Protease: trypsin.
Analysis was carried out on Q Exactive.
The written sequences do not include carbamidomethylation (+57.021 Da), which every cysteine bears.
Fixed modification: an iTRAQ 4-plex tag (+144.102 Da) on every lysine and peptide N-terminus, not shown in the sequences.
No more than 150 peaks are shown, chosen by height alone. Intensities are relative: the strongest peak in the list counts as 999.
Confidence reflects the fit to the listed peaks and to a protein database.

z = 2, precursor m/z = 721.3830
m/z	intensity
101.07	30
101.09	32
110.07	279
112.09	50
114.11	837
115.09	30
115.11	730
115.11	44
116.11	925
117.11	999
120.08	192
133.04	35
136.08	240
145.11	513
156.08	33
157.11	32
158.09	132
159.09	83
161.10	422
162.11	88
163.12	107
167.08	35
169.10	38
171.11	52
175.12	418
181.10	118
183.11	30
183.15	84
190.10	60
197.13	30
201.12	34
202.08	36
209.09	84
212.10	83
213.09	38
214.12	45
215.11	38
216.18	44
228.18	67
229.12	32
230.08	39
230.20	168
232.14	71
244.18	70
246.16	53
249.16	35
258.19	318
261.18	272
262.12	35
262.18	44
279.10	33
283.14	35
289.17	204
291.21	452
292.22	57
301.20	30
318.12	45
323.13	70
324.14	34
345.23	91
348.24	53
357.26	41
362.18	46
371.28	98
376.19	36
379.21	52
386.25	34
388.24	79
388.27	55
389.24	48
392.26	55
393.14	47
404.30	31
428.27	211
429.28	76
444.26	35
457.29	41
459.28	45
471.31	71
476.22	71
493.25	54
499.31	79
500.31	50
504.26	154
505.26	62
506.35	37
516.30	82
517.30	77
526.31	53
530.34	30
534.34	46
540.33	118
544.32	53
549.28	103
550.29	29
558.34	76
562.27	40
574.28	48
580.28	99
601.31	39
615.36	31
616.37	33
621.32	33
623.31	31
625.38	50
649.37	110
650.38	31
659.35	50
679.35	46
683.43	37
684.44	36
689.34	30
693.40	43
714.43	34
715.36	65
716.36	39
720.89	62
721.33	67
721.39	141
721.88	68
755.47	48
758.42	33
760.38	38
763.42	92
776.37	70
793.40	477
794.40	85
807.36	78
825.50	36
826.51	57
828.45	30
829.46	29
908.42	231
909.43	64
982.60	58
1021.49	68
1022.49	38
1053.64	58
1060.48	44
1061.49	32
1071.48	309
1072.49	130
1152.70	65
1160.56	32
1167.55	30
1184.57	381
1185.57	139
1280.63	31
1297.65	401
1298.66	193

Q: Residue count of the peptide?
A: 11 residues long.

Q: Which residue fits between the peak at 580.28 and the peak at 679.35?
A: Difference 99.07, in line with valine (V) (residue mass 99.07).

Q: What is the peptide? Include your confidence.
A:
- LLYN[Deamidated]NVSNFGR [almost certain, 99%]

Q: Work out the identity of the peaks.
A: 117.11 -> tag reporter, 116.11 -> tag reporter, 114.11 -> tag reporter, 115.11 -> tag reporter, 145.11 -> whole tag, 793.40 -> y7, 175.12 -> y1, 1184.57 -> y10, 258.19 -> b1, 1071.48 -> y9, 136.08 -> Y immonium, 908.42 -> y8, 120.08 -> F immonium, 230.20 -> a1, 1185.57 -> y10+i, 158.09 -> y1-NH3, 1072.49 -> y9+i, 649.37 -> b4, 580.28 -> y5, 371.28 -> b2, 794.40 -> y7+i, 476.22 -> y4-NH3, 232.14 -> y2, 776.37 -> y7-NH3, 909.43 -> y8+i, 493.25 -> y4, 379.21 -> y3, 112.09 -> R-NH3 immonium, 393.14 -> internal YN[Deamidated]N, 679.35 -> y6, 362.18 -> y3-NH3, 534.34 -> b3, 115.11 -> tag reporter, 562.27 -> y5-H2O, 215.11 -> y2-NH3, 506.35 -> a3, 157.11 -> y1-H2O, 650.38 -> b4+i, 1167.55 -> y10-NH3

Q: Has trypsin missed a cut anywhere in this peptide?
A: The peptide contains none.

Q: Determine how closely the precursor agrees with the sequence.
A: Theory gives m/z 721.3814; the error is then +2.2 ppm.